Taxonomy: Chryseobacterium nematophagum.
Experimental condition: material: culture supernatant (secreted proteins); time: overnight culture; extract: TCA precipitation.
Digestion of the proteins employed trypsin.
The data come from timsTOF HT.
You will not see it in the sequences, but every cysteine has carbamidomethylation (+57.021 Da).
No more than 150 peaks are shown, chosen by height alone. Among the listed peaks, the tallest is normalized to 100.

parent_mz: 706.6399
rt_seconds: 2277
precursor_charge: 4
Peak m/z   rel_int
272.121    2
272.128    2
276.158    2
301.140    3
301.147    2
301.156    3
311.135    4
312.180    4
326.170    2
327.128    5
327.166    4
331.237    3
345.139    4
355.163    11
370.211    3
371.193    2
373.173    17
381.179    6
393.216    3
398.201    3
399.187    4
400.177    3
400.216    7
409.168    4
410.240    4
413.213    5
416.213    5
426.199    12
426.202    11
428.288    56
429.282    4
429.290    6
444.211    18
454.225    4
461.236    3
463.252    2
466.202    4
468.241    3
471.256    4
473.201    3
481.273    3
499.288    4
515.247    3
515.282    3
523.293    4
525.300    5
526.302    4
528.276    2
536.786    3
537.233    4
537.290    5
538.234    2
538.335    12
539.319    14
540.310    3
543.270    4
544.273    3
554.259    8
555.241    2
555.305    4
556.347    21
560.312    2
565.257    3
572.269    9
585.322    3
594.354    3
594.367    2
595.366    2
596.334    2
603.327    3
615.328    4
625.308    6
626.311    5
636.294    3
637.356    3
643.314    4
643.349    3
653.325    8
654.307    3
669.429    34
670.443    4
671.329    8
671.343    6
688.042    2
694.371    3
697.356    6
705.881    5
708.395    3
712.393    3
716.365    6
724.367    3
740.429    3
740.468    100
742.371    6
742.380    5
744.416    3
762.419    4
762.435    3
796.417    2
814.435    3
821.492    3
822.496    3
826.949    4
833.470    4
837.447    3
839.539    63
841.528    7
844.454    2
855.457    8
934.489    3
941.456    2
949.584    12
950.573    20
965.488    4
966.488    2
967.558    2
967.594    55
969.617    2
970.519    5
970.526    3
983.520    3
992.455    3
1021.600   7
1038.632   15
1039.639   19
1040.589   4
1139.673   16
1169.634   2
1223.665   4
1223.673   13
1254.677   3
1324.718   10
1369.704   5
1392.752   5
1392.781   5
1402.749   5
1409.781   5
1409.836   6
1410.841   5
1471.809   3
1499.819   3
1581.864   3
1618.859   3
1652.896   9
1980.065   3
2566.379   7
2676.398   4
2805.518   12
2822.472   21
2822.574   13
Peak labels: y2 at 276.158, y3 at 413.213, b4-H2O at 468.241, b9-NH3^2 at 528.276, b9^2 at 536.786, y10-NH3^2 at 555.305, b5 at 585.322, y11-H2O^2 at 603.327, b19^3 at 688.042, b6 at 716.365, y6-H2O at 744.416, y6 at 762.419, y15^2 at 826.949, y7 at 833.470, b7 at 844.454, y8 at 970.519, y21^2 at 1169.634, y11 at 1223.665, b11-H2O at 1254.677, y12 at 1324.718, b12-NH3 at 1369.704, a13 at 1471.809, b13 at 1499.819, y15 at 1652.896, y18 at 1980.065, y23 at 2566.379
Potential peptides:
* KEEVVMKLDVTNLTPGVHAVHIHEK, probability 90%
PTMs: none
Chemical formula: C125H207N35O37S
Monoisotopic mass: 2822.5113 Da
Precursor mass error: +6.8 ppm
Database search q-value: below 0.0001
From protein: Superoxide dismutase family protein (D1631_03185, A0A3M7TDQ3)
Location: 45-69
Observed mass: 2822.530 Da